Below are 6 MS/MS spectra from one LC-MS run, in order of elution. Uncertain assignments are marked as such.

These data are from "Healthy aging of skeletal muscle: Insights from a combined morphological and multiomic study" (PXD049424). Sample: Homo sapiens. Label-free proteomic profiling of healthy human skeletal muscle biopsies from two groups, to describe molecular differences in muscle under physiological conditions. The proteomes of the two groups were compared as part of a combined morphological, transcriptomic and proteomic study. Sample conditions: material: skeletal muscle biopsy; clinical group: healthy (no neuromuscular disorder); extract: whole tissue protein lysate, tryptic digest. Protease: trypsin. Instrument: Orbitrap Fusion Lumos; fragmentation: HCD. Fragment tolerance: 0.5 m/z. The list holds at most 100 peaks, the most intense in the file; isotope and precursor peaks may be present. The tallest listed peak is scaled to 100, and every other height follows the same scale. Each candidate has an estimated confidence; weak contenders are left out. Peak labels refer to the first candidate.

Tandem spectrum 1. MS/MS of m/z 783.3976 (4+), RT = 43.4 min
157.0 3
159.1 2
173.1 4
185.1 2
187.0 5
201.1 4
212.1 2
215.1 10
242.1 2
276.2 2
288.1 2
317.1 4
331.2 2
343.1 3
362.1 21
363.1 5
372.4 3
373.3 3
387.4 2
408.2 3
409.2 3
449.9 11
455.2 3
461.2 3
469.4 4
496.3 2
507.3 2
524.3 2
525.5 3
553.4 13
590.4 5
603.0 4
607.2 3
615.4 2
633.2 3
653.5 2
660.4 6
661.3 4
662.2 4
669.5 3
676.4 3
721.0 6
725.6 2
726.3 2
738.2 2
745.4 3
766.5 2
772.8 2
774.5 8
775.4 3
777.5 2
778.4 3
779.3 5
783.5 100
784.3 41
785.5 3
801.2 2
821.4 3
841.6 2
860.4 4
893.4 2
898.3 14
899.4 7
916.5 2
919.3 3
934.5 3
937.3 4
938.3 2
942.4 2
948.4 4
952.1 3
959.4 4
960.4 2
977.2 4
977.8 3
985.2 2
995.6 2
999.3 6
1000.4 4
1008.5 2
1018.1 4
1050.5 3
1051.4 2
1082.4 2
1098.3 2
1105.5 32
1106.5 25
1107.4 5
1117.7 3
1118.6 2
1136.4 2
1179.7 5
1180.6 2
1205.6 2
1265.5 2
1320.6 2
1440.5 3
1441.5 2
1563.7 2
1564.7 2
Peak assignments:
607.2 y5
801.2 y7
898.3 y8
449.9 y8(2+)
999.3 y9
1098.3 y10
185.1 b2
331.2 b6(2+)
937.3 b8
469.4 b8(2+)
1050.5 b9
590.4 b10(2+)
669.5 b12(2+)
1563.7 b14
934.5 b17-H2O(2+)
157.0 a2
633.2 a6
899.4 y8 13C
938.3 b8 13C
1000.4 y9 13C
1051.4 b9 13C
1564.7 b14 13C
Sequence: ALSDHHIYLEGTLLKPN(-17.03)M(+15.99)VTPGHAC(+57.02)TQK
Confidence: doubtful
Not ruled out: ALSDHHIYLEGTLLKP(+15.99)N(-17.03)MVTPGHAC(+57.02)TQK - doubtful

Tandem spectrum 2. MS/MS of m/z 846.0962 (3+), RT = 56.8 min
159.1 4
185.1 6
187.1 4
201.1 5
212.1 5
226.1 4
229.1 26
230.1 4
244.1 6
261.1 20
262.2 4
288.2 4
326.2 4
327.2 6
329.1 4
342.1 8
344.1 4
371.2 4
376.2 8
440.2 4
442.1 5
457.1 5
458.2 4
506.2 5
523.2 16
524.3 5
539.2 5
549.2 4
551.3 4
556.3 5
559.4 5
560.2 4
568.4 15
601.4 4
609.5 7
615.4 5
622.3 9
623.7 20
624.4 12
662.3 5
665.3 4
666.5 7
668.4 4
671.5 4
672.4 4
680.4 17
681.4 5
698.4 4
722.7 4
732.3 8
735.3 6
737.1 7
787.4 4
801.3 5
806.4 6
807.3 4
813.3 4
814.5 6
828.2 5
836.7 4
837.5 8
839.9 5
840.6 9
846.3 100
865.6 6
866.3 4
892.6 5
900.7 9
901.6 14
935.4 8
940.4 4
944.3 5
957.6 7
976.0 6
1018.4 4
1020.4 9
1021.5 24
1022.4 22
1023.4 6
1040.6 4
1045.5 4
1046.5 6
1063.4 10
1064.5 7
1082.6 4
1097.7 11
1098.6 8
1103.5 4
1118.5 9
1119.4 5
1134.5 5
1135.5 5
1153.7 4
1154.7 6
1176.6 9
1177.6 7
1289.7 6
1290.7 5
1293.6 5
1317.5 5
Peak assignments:
261.1 y2
376.2 y3
523.2 y4
622.3 y5
735.3 y6
806.4 y7
935.4 y8
1063.4 y9
1176.6 y10
1289.7 y11
1040.6 y18(2+)
732.3 y19(3+)
1154.7 y20(2+)
229.1 b2
342.1 b3
457.1 b4
698.4 b6
624.4 b11(2+)
801.3 b14(2+)
901.6 b16(2+)
244.1 y2-NH3
506.2 y4-NH3
1045.5 y9-H2O
1046.5 y9-NH3
1118.5 b10-H2O
615.4 b11-H2O(2+)
892.6 b16-H2O(2+)
201.1 a2
524.3 y4 13C
1064.5 y9 13C
1119.4 b10-H2O 13C
1177.6 y10 13C
1290.7 y11 13C
Sequence: NNIDKLEGDHQ(-17.03)LIQEALVFDNK
Confidence: tentative
Not ruled out: none in contention

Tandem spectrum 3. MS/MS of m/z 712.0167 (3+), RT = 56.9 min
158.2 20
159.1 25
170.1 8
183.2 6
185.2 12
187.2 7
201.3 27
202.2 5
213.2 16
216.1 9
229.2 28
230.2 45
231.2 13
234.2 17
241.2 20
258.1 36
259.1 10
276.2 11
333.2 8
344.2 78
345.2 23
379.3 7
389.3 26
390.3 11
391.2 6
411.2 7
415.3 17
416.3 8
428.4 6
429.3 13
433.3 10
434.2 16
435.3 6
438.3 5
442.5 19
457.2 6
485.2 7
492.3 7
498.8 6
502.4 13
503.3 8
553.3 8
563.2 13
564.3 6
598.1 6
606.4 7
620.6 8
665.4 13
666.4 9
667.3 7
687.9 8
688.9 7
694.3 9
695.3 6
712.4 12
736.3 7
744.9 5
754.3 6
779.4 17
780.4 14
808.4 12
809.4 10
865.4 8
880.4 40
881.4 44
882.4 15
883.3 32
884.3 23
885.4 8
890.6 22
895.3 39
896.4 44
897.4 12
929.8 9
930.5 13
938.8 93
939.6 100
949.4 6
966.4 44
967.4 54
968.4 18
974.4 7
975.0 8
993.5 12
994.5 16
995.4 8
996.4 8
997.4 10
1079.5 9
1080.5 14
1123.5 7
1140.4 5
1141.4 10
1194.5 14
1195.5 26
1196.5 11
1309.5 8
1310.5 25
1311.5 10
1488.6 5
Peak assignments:
276.2 y2
389.3 y3
502.4 y4
665.4 y5
333.2 y5(2+)
881.4 y7
890.6 y16(2+)
938.8 y17(2+)
974.4 y18(2+)
258.1 b2
1140.4 b11
993.5 b10-H2O
230.2 a2
434.2 b4-H2O or b8(2+)
929.8 b17(2+) or y17-H2O(2+)
994.5 y8 or b18(2+)
159.1 imm. W
882.4 y7 13C
Sequence: WAPPKDDGGSEITN(+0.98)YILEK
Confidence: fairly confident
Not ruled out: none in contention

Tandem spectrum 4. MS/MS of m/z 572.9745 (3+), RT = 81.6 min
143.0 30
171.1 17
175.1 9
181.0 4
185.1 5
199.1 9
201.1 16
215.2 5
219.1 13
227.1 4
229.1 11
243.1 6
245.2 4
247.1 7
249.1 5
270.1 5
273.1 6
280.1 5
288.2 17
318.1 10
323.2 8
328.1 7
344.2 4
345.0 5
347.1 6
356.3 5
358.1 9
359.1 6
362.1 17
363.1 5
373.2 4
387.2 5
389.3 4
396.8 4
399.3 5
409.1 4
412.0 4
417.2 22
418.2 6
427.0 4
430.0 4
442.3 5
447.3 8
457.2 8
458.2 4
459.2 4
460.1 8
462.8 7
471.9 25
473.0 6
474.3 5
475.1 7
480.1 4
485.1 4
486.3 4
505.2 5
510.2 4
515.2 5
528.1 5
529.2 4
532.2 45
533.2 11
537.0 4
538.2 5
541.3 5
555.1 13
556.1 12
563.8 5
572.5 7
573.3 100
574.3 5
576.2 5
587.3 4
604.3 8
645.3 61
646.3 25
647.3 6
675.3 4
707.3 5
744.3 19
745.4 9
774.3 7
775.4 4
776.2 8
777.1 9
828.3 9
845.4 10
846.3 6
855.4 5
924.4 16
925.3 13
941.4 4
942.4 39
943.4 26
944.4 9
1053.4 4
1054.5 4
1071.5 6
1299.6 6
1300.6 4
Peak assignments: no assignments
Sequence: none found

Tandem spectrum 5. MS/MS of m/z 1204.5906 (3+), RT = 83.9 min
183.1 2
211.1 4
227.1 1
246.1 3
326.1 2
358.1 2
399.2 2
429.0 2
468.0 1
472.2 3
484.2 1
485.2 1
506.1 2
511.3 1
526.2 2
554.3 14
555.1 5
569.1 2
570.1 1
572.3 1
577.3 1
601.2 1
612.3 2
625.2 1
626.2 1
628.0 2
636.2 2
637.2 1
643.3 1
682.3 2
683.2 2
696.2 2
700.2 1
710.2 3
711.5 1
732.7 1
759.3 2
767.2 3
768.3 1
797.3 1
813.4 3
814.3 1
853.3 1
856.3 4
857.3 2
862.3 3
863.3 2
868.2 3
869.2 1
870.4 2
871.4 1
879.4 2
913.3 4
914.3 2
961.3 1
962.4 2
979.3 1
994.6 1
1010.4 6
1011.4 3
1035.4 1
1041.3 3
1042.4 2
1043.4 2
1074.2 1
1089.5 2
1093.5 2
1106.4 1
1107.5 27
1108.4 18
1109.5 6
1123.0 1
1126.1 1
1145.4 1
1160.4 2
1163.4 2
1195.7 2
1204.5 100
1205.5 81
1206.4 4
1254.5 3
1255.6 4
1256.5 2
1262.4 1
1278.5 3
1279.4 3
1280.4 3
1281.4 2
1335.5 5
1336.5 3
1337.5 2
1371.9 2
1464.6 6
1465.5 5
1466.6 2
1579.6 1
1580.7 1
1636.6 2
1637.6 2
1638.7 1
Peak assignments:
246.1 y2
472.2 y4
759.3 y7
856.3 y8
913.3 y9
1010.4 y10
1107.5 y11
554.3 y11(2+)
1254.5 y12
1636.6 y16
1371.9 y27(2+)
572.3 b6
643.3 b7
700.2 b8
813.4 b9
870.4 b10
1123.0 b24(2+)
358.1 y3-NH3
1089.5 y11-H2O
625.2 b7-H2O
682.3 b8-H2O
814.3 b9 13C
857.3 y8 13C
914.3 y9 13C
1011.4 y10 13C
1108.4 y11 13C
1637.6 y16 13C
Sequence: AMAINAAGIGPPSEPSDPEVAGDPIFPPGPPSCPEVK
Confidence: confident
Not ruled out: none in contention

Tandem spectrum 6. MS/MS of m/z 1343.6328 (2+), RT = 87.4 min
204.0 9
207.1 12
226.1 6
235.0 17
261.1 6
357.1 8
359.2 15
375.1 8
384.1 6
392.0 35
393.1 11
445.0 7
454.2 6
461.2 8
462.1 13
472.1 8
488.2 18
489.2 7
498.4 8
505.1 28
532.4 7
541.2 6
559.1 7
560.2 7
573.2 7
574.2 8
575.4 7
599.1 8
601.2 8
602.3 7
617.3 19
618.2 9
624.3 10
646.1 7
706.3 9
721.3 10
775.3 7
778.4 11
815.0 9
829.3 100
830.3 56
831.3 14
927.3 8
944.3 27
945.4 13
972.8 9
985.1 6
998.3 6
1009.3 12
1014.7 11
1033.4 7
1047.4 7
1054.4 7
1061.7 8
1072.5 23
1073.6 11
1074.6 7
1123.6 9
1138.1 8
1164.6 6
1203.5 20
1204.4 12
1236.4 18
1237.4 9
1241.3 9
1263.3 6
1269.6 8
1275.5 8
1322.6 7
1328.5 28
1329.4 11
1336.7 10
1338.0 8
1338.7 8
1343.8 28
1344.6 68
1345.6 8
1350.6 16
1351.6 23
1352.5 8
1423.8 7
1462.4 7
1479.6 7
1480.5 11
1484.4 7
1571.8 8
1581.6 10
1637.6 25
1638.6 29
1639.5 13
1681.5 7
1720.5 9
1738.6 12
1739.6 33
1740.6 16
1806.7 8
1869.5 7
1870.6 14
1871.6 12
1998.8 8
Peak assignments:
359.2 y3
617.3 y5
829.3 y7
944.3 y8
1072.5 y9
1203.5 y10
1350.6 y11
1479.6 y12
1637.6 y14
1738.6 y15
235.0 b2
392.0 b3
505.1 b4
1164.6 b20(2+)
927.3 y8-NH3
1054.4 y9-H2O
375.1 b3-NH3
601.2 b5-NH3
207.1 a2
488.2 y4 or b4-NH3
393.1 b3 13C
830.3 y7 13C
945.4 y8 13C
1073.6 y9 13C
1204.4 y10 13C
1638.6 y14 13C
Sequence: SFR(+0.98)ILAQMTGTEFMQDPDEEALR
Confidence: fairly confident
Not ruled out: none in contention